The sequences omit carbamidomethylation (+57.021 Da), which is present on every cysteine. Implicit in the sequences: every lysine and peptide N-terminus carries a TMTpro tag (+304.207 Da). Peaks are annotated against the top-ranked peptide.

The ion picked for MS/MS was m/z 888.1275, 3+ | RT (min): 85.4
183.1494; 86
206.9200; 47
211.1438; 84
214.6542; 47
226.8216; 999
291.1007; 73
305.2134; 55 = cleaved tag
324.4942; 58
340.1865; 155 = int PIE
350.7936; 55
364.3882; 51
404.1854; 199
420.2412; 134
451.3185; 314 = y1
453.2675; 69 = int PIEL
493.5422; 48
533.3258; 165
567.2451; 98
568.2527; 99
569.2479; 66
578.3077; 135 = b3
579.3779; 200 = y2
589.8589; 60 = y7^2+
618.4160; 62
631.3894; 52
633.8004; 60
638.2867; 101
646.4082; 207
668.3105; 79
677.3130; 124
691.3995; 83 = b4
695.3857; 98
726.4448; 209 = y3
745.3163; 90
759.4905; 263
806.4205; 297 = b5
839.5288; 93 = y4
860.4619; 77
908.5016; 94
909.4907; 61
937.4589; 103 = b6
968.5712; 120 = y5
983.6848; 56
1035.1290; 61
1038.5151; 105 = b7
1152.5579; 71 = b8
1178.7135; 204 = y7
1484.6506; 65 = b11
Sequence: SGEIDMTNNSMPIELFQK - 99%
Elemental formula: C103[13C]14H190N24[15N]4O37S2 | Bonds covered: 12 of 17 | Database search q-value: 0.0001

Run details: Protein digestion was performed with trypsin. Note that the instrument was Orbitrap Fusion Lumos.